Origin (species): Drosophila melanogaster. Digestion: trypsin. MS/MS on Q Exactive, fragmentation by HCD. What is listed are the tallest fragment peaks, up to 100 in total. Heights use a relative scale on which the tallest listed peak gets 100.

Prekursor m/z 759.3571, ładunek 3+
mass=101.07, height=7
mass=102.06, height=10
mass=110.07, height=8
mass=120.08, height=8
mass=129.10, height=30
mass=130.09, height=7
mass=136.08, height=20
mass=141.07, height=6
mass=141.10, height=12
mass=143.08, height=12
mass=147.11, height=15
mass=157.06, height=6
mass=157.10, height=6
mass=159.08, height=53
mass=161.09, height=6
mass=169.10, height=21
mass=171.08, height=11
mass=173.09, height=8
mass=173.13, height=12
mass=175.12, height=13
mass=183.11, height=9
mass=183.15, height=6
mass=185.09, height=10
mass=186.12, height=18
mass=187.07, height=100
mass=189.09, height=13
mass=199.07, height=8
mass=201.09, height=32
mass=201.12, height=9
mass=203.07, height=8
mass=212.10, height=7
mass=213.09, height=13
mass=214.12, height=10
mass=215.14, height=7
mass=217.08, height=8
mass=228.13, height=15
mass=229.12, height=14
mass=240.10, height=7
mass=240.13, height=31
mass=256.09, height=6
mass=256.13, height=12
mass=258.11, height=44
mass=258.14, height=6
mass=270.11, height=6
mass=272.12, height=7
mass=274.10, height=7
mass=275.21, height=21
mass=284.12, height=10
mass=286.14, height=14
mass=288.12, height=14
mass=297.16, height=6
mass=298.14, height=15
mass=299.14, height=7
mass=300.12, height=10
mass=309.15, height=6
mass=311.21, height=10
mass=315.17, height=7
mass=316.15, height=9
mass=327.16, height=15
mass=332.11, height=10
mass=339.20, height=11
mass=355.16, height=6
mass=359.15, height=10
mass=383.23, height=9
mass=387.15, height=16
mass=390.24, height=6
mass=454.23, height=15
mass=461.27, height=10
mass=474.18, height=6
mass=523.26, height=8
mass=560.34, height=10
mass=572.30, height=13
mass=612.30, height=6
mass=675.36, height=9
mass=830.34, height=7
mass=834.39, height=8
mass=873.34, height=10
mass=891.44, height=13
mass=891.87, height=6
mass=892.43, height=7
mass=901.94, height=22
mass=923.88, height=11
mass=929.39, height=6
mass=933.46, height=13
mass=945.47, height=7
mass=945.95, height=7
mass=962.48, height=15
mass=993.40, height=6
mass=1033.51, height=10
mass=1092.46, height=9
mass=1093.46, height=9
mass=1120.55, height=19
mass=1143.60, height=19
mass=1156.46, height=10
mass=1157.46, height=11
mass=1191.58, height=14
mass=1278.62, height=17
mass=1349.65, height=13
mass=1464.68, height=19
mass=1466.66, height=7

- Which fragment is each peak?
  {"187.07": "b2+", "159.08": "a2+", "258.11": "b3+", "240.13": "internal PAA", "129.10": "y1-H2O+", "901.94": "y19++", "275.21": "y2+", "1120.55": "y11+", "1464.68": "y15+", "1278.62": "y13+", "387.15": "b4+", "147.11": "y1+", "327.16": "internal SPAA", "454.23": "internal PAAVD", "962.48": "y9+", "288.12": "internal AES", "1191.58": "y12+", "286.14": "internal AVD", "891.44": "y8+", "1349.65": "y14+", "256.13": "internal SPA", "339.20": "internal PAAV", "560.34": "y5+", "102.06": "immonium E", "1033.51": "y10+", "461.27": "y4+", "332.11": "internal TDD", "359.15": "a4+", "945.47": "y20++", "272.12": "internal AAE", "315.17": "internal ADK", "240.10": "b3-H2O+", "274.10": "internal DAS", "130.09": "y1-NH3+", "390.24": "y3+", "270.11": "internal AES-H2O", "474.18": "b5+", "256.09": "internal DAS-H2O"}

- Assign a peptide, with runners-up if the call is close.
  DAAESPAAVDASASAATDDVADKK
Confidence: 99%

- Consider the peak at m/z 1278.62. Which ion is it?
  The ion at m/z 1278.62 is y13+, corresponding to the last 13 residues (SASAATDDVADKK), charge 1+.